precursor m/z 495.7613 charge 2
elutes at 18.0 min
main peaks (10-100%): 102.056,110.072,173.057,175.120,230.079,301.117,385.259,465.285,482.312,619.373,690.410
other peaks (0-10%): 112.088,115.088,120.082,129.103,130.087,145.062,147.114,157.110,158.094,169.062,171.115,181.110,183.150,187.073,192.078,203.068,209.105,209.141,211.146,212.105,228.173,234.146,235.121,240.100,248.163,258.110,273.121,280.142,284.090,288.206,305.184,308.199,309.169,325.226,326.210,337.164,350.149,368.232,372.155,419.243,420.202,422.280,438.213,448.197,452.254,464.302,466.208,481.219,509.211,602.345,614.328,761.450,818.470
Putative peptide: (carb)-EGAAHPPLR [99%]
Formula: C42H67N15O13
Precursor mass error: +3.8 ppm
Matched intensity: 80%
Cleavages seen: 8 of 8
Observed mass: 989.508 Da
Order not shown by the fragments: none
Peak identities:
* 102.056 = immonium E
* 110.072 = immonium H
* 112.088 = immonium R-NH3
* 145.062 = a1
* 157.110 = y1-H2O
* 158.094 = y1-NH3
* 173.057 = b1
* 175.120 = y1
* 181.110 = internal-AH-CO
* 183.150 = internal-PL-CO
* 209.105 = internal-AH
* 211.146 = internal-PL
* 230.079 = b2
* 235.121 = internal-HP
* 273.121 = a3
* 280.142 = internal-AAH
* 288.206 = y2
* 301.117 = b3
* 308.199 = internal-PPL
* 337.164 = internal-GAAH
* 368.232 = y3-NH3
* 372.155 = b4
* 385.259 = y3
* 464.302 = y4-H2O
* 465.285 = y4-NH3
* 481.219 = a5
* 482.312 = y4
* 509.211 = b5
* 602.345 = y5-NH3
* 619.373 = y5
* 690.410 = y6
* 761.450 = y7
* 818.470 = y8

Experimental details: Derived from Homo sapiens. Sample conditions: clinical group: histologically normal; time: adult; material: monocytes; extract: basic reversed-phase peptide fractionation; method: basic reversed-phase fractionation, LTQ Orbitrap Velos; fraction: 11. Digest: trypsin. The technique used to fragment the peptides was HCD.